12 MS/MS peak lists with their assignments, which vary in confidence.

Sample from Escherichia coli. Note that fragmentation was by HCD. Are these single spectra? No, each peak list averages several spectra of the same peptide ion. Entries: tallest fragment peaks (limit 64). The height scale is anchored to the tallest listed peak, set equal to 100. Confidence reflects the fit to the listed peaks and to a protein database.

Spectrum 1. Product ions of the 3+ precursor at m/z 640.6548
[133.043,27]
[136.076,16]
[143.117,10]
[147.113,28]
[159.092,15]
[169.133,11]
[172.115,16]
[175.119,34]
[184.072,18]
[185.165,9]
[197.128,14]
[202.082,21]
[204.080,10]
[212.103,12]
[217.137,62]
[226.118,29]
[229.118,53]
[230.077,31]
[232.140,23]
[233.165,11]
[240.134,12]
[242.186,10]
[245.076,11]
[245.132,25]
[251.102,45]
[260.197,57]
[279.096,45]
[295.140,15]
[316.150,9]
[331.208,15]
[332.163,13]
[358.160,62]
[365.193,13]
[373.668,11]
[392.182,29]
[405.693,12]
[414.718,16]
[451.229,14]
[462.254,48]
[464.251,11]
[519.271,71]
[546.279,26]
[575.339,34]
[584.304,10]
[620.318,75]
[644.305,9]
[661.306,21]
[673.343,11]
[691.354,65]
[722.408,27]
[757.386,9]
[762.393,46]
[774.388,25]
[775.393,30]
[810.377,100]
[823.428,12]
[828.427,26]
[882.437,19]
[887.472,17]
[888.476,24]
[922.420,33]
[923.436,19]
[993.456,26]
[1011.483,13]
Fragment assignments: y1+ +R (175.12); y2+ +G (232.14); y3+ +V (331.21); y4+ +M (462.25); y5+ +G (519.27); y6+ +T (620.32); y7+ +A (691.35); y8+ +A (762.39); y9+ +C[Carbamidomethyl] (922.42); y10+ +A (993.46); b2+ +MI (245.13); b3+ +S (332.16); b6+ +PQS (644.31); b7+ +I (757.39); b8+ +A (828.43); y7-H2O+ (673.34); a2+ (217.14); Imm-C(cam) (133.04); y9+ iso1 (923.44)
Possible identities: {"MISPQSIAVAC[Carbamidomethyl]AATGMVGR": "99%"}
Molecular formula: C79H138N24O25S3
Theoretical neutral mass: 1918.9427 Da
From protein: Glycolate permease GlcA (glcA, Q46839)
Taxon: Escherichia coli

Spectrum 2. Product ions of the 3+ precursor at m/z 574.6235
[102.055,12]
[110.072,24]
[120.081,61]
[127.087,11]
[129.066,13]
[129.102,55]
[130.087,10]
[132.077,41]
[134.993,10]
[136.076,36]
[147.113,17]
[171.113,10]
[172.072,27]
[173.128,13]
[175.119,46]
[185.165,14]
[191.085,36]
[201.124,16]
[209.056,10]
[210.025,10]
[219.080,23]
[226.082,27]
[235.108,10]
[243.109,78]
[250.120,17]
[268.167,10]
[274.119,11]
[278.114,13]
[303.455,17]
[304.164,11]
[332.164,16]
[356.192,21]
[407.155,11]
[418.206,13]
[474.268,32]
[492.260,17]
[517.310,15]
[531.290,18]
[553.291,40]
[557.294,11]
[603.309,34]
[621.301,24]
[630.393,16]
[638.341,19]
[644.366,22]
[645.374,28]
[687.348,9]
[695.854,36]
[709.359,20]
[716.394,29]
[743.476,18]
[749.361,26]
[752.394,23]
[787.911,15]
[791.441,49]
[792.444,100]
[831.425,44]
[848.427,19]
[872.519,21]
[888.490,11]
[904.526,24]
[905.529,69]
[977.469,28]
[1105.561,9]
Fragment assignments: y1+ +R (175.12); y4+ +SVM (492.26); y5+ +E (621.30); y6+ +Q (749.36); y7+ +V (848.43); y8+ +E (977.47); y9+ +K (1105.56); y9++ (553.29); y11++ +GL (638.34); y12++ +D (695.85); y13++ +I (752.39); y14++ +A (787.91); b2+ +M[Oxidation]A (219.08); b3+ +I (332.16); y12-NH3++ (687.35); b3-CH4SO+ (268.17); a2+ (191.09); a3+ (304.16); Imm-E (102.06)
Possible identities: {"M[Oxidation]AIDGLKEVQESVMR": "99%"}
Molecular formula: C71H124N20O25S2
Theoretical neutral mass: 1720.8488 Da

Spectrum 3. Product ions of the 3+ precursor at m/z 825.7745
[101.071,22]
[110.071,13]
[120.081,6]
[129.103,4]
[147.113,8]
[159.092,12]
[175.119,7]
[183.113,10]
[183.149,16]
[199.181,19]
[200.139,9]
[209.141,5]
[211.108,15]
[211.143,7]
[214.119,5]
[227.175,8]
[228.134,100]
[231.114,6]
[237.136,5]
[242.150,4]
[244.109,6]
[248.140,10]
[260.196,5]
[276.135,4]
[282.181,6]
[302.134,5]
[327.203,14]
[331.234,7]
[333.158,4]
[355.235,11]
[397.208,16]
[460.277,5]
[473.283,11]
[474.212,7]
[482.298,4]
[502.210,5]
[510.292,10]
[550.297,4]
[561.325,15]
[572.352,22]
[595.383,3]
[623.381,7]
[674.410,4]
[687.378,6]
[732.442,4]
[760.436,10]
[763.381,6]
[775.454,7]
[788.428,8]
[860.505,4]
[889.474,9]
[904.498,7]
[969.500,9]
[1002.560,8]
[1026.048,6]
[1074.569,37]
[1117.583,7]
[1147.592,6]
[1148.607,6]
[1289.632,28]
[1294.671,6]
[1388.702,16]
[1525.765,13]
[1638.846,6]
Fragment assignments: y1+ +R (175.12); y5+ (473.28); y6+ +V (572.35); y7+ +D (687.38); y8+ +T (788.43); y9+ +T (889.47); y10+ +L (1002.56); y11+ +D (1117.58); y13+ +GD (1289.63); y14+ +V (1388.70); y15+ +H (1525.77); y15++ (763.38); y16+ +L (1638.85); y19++ +GEI (969.50); y20++ +I (1026.05); y21++ +P (1074.57); b2-H2O+ (211.11); internal-VGG (214.12); internal-GAI (242.15); internal-PIGE (397.21); internal-PIGEI (510.29); internal-PIGEIL (623.38); Imm-H (110.07)
Possible identities: {"LN[Deamidated]VPIGEILHVGDDLTTDVGGAIR": "99%"}
Molecular formula: C108H179N29O37
Theoretical neutral mass: 2474.3017 Da
From protein: 5-amino-6-(5-phospho-D-ribitylamino)uracil phosphatase YigB (yigB, P0ADP0)
Taxon: Escherichia coli

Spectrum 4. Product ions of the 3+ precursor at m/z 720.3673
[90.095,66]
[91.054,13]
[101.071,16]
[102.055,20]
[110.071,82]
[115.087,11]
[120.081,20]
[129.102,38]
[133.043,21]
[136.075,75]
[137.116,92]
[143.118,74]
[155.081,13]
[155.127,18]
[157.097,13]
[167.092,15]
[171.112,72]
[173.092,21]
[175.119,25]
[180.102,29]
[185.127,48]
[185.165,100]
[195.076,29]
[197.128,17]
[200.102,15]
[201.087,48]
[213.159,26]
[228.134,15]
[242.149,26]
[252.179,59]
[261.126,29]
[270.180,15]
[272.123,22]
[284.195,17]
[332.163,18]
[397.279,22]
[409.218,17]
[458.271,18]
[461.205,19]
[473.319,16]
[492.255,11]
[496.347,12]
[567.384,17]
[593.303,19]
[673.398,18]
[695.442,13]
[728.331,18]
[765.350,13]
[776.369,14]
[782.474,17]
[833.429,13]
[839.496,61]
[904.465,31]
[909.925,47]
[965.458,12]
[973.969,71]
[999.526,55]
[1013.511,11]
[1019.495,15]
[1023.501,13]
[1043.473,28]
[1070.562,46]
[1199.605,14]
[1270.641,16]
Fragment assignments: y4+ (473.32); y6+ +AE (673.40); y7+ +C[Carbamidomethyl] (833.43); y8+ +A (904.47); y9+ +D (1019.50); y19++ (973.97); y20++ +V (1023.50); b2+ +LV (213.16); b3+ +G (270.18); y1-H2O+ (129.10); y19-NH3++ (965.46); a2+ (185.17); internal-GAA (200.10); internal-VGA (228.13); internal-AAE (272.12); Imm-E (102.06); Imm-C(cam) (133.04)
Possible identities: {"LVGAAAERGDSLDAC[Carbamidomethyl]AELGRK": "90%"}
Molecular formula: C88H151N29O32S
Theoretical neutral mass: 2158.0801 Da
From protein: PEP-dependent dihydroxyacetone kinase, dihydroxyacetone-binding subunit DhaK (dhaK, P76015)
Taxon: Escherichia coli

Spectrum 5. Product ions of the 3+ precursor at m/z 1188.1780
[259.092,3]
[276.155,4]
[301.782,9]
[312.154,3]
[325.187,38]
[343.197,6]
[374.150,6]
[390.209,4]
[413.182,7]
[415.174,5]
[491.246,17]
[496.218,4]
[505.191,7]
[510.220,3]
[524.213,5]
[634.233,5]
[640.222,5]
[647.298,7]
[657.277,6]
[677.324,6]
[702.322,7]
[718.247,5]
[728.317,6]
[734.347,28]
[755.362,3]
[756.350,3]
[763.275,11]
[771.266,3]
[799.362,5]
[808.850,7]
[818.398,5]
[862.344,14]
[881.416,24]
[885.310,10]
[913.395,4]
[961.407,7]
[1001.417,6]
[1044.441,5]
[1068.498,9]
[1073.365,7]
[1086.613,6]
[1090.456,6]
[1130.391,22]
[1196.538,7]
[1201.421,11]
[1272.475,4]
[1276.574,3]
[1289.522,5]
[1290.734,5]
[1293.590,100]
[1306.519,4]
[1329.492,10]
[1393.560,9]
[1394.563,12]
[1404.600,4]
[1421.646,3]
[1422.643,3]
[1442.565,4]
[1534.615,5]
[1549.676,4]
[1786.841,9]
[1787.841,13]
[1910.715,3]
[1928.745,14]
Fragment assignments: y7+ (640.22); y8+ +M (771.27); y10+ +GG (885.31); y12+ +GM (1073.37); y13+ +G (1130.39); y14+ +A (1201.42); y15+ +A (1272.48); y16+ +G (1329.49); y17+ +L (1442.57)
Possible identities: {"LMITTEC[Carbamidomethyl]MVTDLPKN[Deamidated]DAADLGAAGGMGGMGGMGGMM": "90%"}
Molecular formula: C143H240N38O51S8
Theoretical neutral mass: 3561.5120 Da
From protein: Chaperonin GroEL (groEL, P0A6F5)
Taxon: Escherichia coli

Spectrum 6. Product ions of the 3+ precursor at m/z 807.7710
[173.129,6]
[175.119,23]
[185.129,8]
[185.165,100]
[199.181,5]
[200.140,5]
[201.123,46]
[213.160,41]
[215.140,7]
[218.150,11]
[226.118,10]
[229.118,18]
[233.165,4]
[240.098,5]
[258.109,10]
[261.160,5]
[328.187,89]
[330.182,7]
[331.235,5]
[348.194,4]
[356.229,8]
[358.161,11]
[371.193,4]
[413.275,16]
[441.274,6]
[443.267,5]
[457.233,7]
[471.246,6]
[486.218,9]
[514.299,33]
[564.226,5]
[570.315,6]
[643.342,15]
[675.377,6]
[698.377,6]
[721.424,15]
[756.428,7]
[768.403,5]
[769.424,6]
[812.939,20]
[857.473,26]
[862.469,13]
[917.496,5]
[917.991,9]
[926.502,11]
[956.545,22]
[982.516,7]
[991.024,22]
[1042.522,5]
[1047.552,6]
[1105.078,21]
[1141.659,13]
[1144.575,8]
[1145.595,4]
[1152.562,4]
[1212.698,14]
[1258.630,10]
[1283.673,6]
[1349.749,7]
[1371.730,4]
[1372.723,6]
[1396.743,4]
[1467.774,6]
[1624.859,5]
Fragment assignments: y10+ (1141.66); y11+ +A (1212.70); y12+ +H (1349.75); y12++ (675.38); y14++ +ST (769.42); y15+ +S (1624.86); y15++ (812.94); y16++ +V (862.47); y17++ +Q (926.50); y18++ +E (991.02); y20++ +DI (1105.08); b2+ +LV (213.16); b3+ +D (328.19); b4+ +I (441.27); b5+ +E (570.32); b6+ +Q (698.38); y17-NH3++ (917.99); y18-NH3++ (982.52); a2+ (185.17); a4+ (413.28); internal-VT-CO (173.13); internal-AK (200.14); internal-VT (201.12); internal-TL (215.14); internal-DI (229.12); internal-EQ-H2O (240.10); internal-EQ (258.11); internal-DIE (358.16); internal-IEQ (371.19); internal-VDIE (457.23); internal-DIEQ (486.22)
Possible identities: {"LVDIEQVSSTHAKVTLEPLERG": "90%"}
Molecular formula: C105H177N29O36
Theoretical neutral mass: 2420.2911 Da
From protein: DNA-directed RNA polymerase subunit alpha (rpoA, P0A7Z4)
Taxon: Escherichia coli

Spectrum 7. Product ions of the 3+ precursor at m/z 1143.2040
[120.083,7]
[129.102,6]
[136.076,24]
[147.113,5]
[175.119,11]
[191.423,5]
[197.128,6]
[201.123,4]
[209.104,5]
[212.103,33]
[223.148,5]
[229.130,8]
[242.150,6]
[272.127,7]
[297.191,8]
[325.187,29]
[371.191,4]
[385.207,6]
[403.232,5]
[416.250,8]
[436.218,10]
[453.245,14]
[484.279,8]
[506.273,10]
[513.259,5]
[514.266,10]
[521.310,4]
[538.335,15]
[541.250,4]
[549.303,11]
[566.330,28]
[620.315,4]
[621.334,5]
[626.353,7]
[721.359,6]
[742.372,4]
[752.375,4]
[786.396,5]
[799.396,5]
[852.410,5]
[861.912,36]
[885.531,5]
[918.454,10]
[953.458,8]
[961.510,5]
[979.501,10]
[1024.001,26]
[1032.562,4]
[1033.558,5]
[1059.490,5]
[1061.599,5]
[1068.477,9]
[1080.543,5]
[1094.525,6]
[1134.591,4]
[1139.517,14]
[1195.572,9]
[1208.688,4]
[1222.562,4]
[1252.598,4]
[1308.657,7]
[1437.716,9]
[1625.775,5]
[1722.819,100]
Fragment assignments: y1+ +R (175.12); y4+ +PAY (506.27); y5+ +N (620.32); y6+ +T (721.36); y7+ +M (852.41); y8+ +T (953.46); y9+ +D (1068.48); y10+ +A (1139.52); y11+ +I (1252.60); b10+ (1059.49); b11+ +Y (1222.56); y20-H2O++ (1094.53); Imm-F (120.08); Imm-Y (136.08)
Possible identities: {"MLN[Deamidated]GSHSFLAYLGYLGGYETIADTMTNPAYR": "90%"}
Molecular formula: C154H227N37O48S2
Theoretical neutral mass: 3426.5901 Da

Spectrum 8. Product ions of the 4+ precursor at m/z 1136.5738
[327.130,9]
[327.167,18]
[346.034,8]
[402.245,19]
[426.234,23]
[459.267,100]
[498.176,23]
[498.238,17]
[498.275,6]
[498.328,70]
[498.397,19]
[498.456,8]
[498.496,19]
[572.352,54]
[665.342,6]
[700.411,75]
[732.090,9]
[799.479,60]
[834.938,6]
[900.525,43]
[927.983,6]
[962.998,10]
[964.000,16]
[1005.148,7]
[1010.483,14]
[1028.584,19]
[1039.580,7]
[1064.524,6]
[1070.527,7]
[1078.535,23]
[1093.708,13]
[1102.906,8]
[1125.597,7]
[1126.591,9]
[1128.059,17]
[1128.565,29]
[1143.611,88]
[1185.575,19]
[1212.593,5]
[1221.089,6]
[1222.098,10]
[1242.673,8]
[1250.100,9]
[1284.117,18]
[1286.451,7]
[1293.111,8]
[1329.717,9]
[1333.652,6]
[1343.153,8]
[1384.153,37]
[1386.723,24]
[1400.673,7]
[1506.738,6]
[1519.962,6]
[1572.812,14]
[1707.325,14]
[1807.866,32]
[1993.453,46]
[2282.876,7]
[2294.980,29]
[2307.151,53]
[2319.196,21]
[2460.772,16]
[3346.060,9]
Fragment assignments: y3+ +QVR (402.25); y4+ +G (459.27); y5+ +L (572.35); y6+ +Q (700.41); y7+ +V (799.48); y8+ +T (900.53); y9+ +Q (1028.58); y10+ +D (1143.61); y11+ +V (1242.67); y12+ +S (1329.72); y13+ +G (1386.72); y15+ +DA (1572.81); y10-H2O+ (1125.60); y10-NH3+ (1126.59)
Possible identities: {"LSSTAALAAATTVN[Deamidated]GGTVHFKGEVVN[Deamidated]AAC[Carbamidomethyl]AVDAGSVDQTVQLGQVR": "90%"}
Molecular formula: C192H316N56O69S
Theoretical neutral mass: 4542.2660 Da
From protein: Type-1 fimbrial protein, A chain (fimA, P04128)
Taxon: Escherichia coli

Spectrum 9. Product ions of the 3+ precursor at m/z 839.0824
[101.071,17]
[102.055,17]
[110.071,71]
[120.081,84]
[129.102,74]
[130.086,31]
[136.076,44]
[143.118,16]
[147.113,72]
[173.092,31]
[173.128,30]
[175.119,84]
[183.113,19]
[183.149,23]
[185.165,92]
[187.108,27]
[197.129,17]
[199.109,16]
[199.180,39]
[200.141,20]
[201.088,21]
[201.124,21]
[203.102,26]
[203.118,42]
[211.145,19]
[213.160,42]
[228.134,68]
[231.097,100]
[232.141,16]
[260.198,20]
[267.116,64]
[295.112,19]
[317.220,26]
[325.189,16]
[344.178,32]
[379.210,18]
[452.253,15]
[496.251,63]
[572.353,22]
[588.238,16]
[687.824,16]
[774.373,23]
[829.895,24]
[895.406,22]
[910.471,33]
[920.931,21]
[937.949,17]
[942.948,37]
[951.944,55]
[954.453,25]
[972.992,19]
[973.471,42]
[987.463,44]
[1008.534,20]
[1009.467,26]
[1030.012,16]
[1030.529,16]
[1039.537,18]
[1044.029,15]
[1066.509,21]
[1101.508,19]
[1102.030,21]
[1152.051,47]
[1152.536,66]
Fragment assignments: y1+ +K (147.11); y4+ +PHD (496.25); y8+ (910.47); y9+ +E (1039.54); b2+ +M[Oxidation]F (295.11); y1-H2O+ (129.10); y1-NH3+ (130.09); y14-NH3++ (774.37); a2+ (267.12); Imm-E (102.06); Imm-H (110.07); Imm-F (120.08)
Possible identities: {"M[Oxidation]FDSLDLIIAGFHEPVFAPHDK": "60%", "none of these": "40%"}

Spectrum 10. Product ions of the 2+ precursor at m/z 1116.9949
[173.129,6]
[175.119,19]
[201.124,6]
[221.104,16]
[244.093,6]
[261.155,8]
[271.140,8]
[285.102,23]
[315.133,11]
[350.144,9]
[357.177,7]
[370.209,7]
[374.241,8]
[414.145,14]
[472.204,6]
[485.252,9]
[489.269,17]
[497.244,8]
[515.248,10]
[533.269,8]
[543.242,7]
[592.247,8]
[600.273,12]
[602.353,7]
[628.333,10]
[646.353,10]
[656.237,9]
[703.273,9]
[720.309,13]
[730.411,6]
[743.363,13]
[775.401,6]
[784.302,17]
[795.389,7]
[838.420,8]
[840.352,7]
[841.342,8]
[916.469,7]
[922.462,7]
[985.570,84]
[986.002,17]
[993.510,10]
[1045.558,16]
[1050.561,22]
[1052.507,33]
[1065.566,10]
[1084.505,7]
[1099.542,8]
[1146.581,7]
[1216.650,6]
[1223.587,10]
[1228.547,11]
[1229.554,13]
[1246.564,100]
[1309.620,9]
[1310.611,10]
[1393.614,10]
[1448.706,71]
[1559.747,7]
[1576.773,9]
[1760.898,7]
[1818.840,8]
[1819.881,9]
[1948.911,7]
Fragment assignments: y1+ +R (175.12); y5+ (533.27); y6+ +L (646.35); y7+ +E (775.40); y8+ +F (922.46); y9+ +A (993.51); y9++ (497.24); y11+ +TE (1223.59); y13+ +PQ (1448.71); y14+ +Q (1576.77); y16+ +N[Deamidated]Q (1819.88); y17+ +E (1948.91); b2+ +M[Oxidation]H (285.10); b3+ +E (414.15); y5-H2O+ (515.25); y6-H2O+ (628.33); y14-NH3+ (1559.75); b2-CH4SO+ (221.10); b3-CH4SO+ (350.14)
Possible identities: {"M[Oxidation]HEN[Deamidated]QQPQTEAFELSAAER": "99%"}
Molecular formula: C92H141N27O36S
Theoretical neutral mass: 2231.9753 Da
From protein: NADH-quinone oxidoreductase subunit E (nuoE, P0AFD1)
Taxon: Escherichia coli

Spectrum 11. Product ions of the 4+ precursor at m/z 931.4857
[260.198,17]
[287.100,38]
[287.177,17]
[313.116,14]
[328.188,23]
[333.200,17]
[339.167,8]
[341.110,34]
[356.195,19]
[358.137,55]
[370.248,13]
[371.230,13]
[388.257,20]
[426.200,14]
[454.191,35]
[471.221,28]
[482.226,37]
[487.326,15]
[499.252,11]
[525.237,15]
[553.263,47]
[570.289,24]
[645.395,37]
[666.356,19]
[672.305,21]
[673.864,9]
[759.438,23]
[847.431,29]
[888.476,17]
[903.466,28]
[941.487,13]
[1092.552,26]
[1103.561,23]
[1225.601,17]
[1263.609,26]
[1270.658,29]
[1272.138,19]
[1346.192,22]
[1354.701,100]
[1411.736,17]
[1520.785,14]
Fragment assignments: y2+ +IK (260.20); y3+ +Q (388.26); y4+ +V (487.33); y6+ +GT (645.40); y7+ +N (759.44); y8+ +E (888.48); y10+ +SQ (1103.56); y11+ +C[Carbamidomethyl] (1263.61); y22++ (1270.66); y22+++ (847.43); y24++ +PA (1354.70); y24+++ (903.47); b3+ +LVD (328.19); y3-H2O+ (370.25); y3-NH3+ (371.23); y24-NH3++ (1346.19); b5-H2O+ (482.23); b6-H2O+ (553.26)
Possible identities: {"LVDN[Deamidated]GAIAFIPAPFLHAVRDELVC[Carbamidomethyl]SQENGTVQIK": "90%"}
Molecular formula: C166H264N44O51S
Theoretical neutral mass: 3721.9138 Da
From protein: Exoribonuclease 2 (rnb, P30850)
Taxon: Escherichia coli

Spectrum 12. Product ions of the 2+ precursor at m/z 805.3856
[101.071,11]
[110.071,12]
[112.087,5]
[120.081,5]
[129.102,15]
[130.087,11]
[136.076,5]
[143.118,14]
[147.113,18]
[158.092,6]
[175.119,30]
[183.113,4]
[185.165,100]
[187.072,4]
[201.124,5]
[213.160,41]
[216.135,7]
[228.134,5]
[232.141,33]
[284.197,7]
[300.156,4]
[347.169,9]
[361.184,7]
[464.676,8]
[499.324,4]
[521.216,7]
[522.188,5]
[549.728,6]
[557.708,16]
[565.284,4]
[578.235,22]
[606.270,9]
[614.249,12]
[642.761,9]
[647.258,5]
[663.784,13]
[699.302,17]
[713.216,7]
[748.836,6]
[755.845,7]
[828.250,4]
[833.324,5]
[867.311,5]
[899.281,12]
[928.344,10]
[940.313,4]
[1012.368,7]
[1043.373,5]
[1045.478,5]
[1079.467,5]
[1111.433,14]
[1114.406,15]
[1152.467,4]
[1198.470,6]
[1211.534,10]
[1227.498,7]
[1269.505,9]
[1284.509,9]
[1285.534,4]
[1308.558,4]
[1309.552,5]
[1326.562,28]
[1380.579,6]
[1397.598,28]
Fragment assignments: y1+ +R (175.12); y2+ +G (232.14); y3+ +D (347.17); y10+ (1227.50); y10++ (614.25); y11+ +V (1326.56); y11++ (663.78); y12+ +A (1397.60); y12++ (699.30); y13++ +V (748.84); b2+ +LV (213.16); b3+ +A (284.20); y1-NH3+ (158.09); y11-H2O+ (1308.56); y11-NH3+ (1309.55); y12-NH3+ (1380.58); a2+ (185.17); internal-AD (187.07); Imm-Q (101.07); Imm-R-NH3 (112.09); Imm-Y (136.08)
Possible identities: {"LVAVM[Oxidation]ENYQQADGR": "99%"}
Molecular formula: C67H108N20O24S
Theoretical neutral mass: 1608.7566 Da
From protein: Serine--tRNA ligase (serS, P0A8L1)
Taxon: Escherichia coli